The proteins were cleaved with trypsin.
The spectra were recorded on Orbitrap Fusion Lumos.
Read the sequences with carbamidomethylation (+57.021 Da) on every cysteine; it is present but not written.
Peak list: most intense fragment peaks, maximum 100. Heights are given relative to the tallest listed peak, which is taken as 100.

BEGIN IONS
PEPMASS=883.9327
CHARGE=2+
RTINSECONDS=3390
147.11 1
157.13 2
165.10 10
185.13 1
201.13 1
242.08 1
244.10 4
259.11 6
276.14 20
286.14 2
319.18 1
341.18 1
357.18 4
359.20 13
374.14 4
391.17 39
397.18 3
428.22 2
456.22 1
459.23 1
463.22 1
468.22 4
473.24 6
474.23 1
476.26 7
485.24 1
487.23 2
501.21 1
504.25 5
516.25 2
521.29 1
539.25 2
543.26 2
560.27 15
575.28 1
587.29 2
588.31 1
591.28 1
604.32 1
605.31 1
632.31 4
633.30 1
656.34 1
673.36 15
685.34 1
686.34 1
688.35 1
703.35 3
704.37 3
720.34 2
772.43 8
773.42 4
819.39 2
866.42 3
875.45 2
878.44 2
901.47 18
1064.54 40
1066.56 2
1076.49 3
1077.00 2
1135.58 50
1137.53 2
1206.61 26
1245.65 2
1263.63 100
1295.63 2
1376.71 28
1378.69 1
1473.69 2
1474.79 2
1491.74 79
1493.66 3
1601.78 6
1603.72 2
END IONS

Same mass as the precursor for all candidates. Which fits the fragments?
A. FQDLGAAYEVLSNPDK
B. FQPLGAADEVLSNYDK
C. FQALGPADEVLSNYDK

Answer: A

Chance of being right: 99%
Assignments:
147.11 y1
201.13 int LS
244.10 int QD
259.11 b2-NH3
276.14 b2
286.14 int DLG
341.18 y3-H2O
357.18 int QDL
359.20 y3
374.14 b3-NH3
391.17 b3
463.22 int AYEV
473.24 y4
476.26 a4
487.23 b4-NH3
504.25 b4
543.26 b5-H2O
560.27 y5
604.32 a6
632.31 b6
656.34 y6-NH3
673.36 y6
685.34 b7-H2O
703.35 b7
772.43 y7
866.42 b8
901.47 y8
1064.54 y9
1135.58 y10
1206.61 y11
1263.63 y12
1376.71 y13
1491.74 y14
1601.78 y15-H2O